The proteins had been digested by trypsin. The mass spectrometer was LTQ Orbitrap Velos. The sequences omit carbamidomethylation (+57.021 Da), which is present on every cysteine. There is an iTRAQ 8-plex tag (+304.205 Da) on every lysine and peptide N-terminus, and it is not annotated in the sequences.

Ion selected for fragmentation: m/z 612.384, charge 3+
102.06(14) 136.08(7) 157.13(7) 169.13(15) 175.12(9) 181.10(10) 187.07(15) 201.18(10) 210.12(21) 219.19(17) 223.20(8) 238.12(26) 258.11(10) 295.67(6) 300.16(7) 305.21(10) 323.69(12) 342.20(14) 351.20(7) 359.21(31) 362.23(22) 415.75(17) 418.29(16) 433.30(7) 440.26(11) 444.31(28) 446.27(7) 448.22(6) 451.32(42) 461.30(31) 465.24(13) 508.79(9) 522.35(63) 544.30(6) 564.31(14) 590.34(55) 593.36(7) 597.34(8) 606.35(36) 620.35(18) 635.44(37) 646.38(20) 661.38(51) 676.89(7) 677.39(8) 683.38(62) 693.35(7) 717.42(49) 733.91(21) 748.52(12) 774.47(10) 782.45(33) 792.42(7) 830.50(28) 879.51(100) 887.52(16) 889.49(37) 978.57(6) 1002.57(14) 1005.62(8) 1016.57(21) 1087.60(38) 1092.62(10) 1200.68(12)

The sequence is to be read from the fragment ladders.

For the precursor at m/z 612.384 in charge state 3+, the neutral mass is 1834.130 Da.

y-ion series, C-terminus onward, starting at 19.018 (water plus a proton):
y1 451.32: +432.30 = K(+304.21)
y2 522.35: +71.03 = A
y3 635.44: +113.09 = L/I
y4 748.52: +113.08 = L/I
y ion 1005.62: +257.10 = a mass that would fit A + W, or C(+57.02) + P, or E + Q
MH+ minus the last y ion: 829.52 = a stretch of undetermined residues

b ladder from the N-terminus, baseline proton = 1.007:
b1 418.29: +417.28 = L/I with the terminal +304.21
b3 646.38: +228.09 = a mass that would fit M + P, or N + N
b4 717.42: +71.04 = A
b5 830.50: +113.08 = L/I
b6 887.52: +57.02 = G
b7 1016.57: +129.05 = a gap consistent with E
b8 1087.60: +71.03 = A
b9 1200.68: +113.08 = L/I
Remaining mass between the last b ion and MH+ - H2O: 616.45 = a stretch of undetermined residues

So far the sequence reads L{228.09}ALG{129.05}ALLAK, with masses in place of the unread parts. Leu and Ile weigh the same, so both are written L.

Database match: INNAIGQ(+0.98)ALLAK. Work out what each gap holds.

The gap of 228.09 is NN, calculated 228.086.
The gap of 129.05 is Q(+0.98), calculated 129.043.
Calculated mass 1834.114 Da; observed 1834.130 Da.

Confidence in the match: almost certain, 99%
Peak assignments: y1 +K at 451.32, y2 +A at 522.35, y3 +L at 635.44, y4 +L at 748.52, y7 +GQ(+0.98)A at 1005.62, b1 +I at 418.29, b3 +NN at 646.38, b4 +A at 717.42, b5 +I at 830.50, b6 +G at 887.52, b7 +Q(+0.98) at 1016.57, b8 +A at 1087.60, b9 +L at 1200.68, y1-H2O at 433.30, internal-GQ(+0.98)A at 258.11, internal-IGQ(+0.98) at 300.16, tag ion at 305.21